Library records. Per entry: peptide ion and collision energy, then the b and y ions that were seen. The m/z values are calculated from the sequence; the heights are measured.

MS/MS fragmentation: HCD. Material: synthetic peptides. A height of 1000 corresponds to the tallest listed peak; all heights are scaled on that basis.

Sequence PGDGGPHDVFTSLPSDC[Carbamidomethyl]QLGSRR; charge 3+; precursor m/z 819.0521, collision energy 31
155.081   101 = b2
175.119   223 = y1
270.108   189 = b3
294.682   56 = y5++
327.130   94 = b4
384.151   101 = b5
438.727   1000 = y7++
588.283   335 = y10++
618.263   191 = b7
644.825   51 = y11++
688.341   120 = y12++
733.290   196 = b8
738.865   150 = y13++
790.355   82 = b16++
812.399   500 = y14++
832.358   151 = b9
861.933   500 = y15++
876.447   127 = y7
919.447   469 = y16++
987.976   170 = y17++
1036.503   454 = y18++
1093.524   134 = y20++
1141.019   58 = b22++
1151.037   126 = y21++
1167.506   81 = b12
1175.559   89 = y10
1179.548   139 = y22++
1280.591   94 = b13

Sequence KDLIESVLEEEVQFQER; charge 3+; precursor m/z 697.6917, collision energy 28
175.119   223 = y1
304.162   210 = y2
403.711   79 = y6++
432.220   346 = y3
470.297   126 = b4
514.287   82 = b9++
578.808   138 = b10++
579.289   884 = y4
599.340   219 = b5
643.330   165 = b11++
686.372   177 = b6
707.347   1000 = y5
785.440   576 = b7
806.416   565 = y6
898.524   393 = b8
935.458   315 = y7
1027.567   301 = b9
1064.501   179 = y8
1156.610   163 = b10
1193.543   103 = y9
1285.652   391 = b11
1384.721   106 = b12

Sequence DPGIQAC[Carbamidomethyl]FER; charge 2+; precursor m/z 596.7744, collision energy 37
175.119   587 = y1
213.087   534 = b2
270.108   852 = b3
304.162   190 = y2
383.193   86 = b4
451.230   65 = y3
611.261   216 = y4
682.298   473 = y5
810.356   1000 = y6
923.440   209 = y7
980.462   427 = y8

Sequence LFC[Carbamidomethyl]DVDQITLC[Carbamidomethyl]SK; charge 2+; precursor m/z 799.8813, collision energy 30
147.113   88 = y1
234.145   214 = y2
261.160   399 = b2
394.175   622 = y3
421.190   184 = b3
507.260   368 = y4
536.217   191 = b4
608.307   858 = y5
635.286   88 = b5
669.805   231 = y11++
721.391   381 = y6
743.339   77 = y12++
750.313   48 = b6
849.450   281 = y7
878.371   66 = b7
964.477   1000 = y8
991.455   39 = b8
1063.545   406 = y9
1092.503   22 = b9
1178.572   614 = y10
1338.603   754 = y11
1485.671   47 = y12

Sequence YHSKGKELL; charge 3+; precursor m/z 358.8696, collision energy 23
132.102   695 = y1
245.186   56 = y2
301.130   389 = b2
387.740   190 = y7++
415.711   61 = b7++
456.269   758 = y8++
472.253   1000 = b8++
559.345   103 = y5

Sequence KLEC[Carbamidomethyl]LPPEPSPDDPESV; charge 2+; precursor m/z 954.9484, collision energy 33
118.086   77 = y1
205.118   224 = y2
242.186   65 = b2
334.161   39 = y3
371.229   103 = b3
431.214   811 = y4
531.260   99 = b4
546.241   94 = y5
644.344   1000 = b5
741.396   158 = b6
758.320   418 = y7
838.449   49 = b7
845.352   31 = y8
942.405   390 = y9
967.492   526 = b8
1151.577   250 = b10
1168.500   45 = y11
1265.553   387 = y12
1363.656   35 = b12
1478.683   91 = b13

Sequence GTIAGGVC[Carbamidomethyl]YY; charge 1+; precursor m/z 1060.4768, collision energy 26
182.081   22 = y1
272.160   67 = b3
343.198   135 = b4
345.145   138 = y2
400.219   61 = b5
457.241   224 = b6
505.175   1000 = y3
556.309   574 = b7
604.244   142 = y4
661.265   111 = y5
716.340   433 = b8
718.286   427 = y6
789.324   556 = y7
879.403   437 = b9
902.408   151 = y8

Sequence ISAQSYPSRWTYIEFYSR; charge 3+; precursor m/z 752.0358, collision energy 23
175.119   9 = y1
201.123   299 = b2
262.151   25 = y2
272.160   34 = b3
351.166   6 = y5++
400.219   177 = b4
407.708   29 = y6++
425.214   59 = y3
487.251   71 = b5
489.240   40 = y7++
495.754   22 = b9++
539.764   20 = y8++
572.283   161 = y4
588.793   34 = b10++
632.803   6 = y9++
639.317   119 = b11++
650.314   122 = b6
701.325   267 = y5
710.854   19 = y10++
720.849   124 = b12++
747.367   32 = b7
754.370   40 = y11++
777.391   76 = b13++
802.896   1000 = y12++
814.409   162 = y6
841.912   65 = b14++
884.428   387 = y13++
915.446   17 = b15++
927.944   921 = y14++
977.473   186 = y7
990.500   19 = b9
991.973   379 = y15++
1027.492   527 = y16++
1071.008   487 = y17++
1078.520   42 = y8
1264.600   21 = y9
1277.627   15 = b11
1440.691   9 = b12

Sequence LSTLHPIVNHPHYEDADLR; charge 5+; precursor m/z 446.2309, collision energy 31
175.119   155 = y1
201.123   99 = b2
237.637   10 = y4++
276.661   8 = b5++
288.203   1000 = y2
295.151   4 = y5++
325.187   7 = b6++
403.230   231 = y3
418.195   13 = y10+++
441.204   5 = y7++
474.267   143 = y4
489.232   9 = y12+++
509.733   56 = y8++
552.314   18 = b5
558.259   109 = y9++
559.278   63 = y14+++
585.293   15 = b15+++
589.294   188 = y5
604.964   41 = y15+++
626.789   13 = y10++
647.315   9 = b17+++
649.367   35 = b6
673.870   9 = b12++
676.341   6 = y17+++
683.810   34 = y11++
718.337   88 = y6
733.345   58 = y12++
789.887   32 = y13++
838.413   136 = y14++
877.436   6 = b15++
881.400   92 = y7
975.562   7 = b9
1018.459   30 = y8
1115.512   98 = y9
1366.613   6 = y11

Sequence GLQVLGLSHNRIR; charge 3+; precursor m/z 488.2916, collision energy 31
171.113   251 = b2
175.119   142 = y1
299.171   265 = b3
391.723   83 = y6++
398.240   46 = b4
448.265   72 = y7++
476.775   704 = y8++
533.317   961 = y9++
582.852   1000 = y10++
646.881   883 = y11++

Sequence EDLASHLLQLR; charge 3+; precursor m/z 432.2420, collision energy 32
175.119   357 = y1
245.077   105 = b2
288.203   178 = y2
390.248   951 = y6++
416.262   295 = y3
433.764   528 = y7++
469.283   817 = y8++
525.825   213 = y9++
529.346   893 = y4
583.338   108 = y10++
642.430   1000 = y5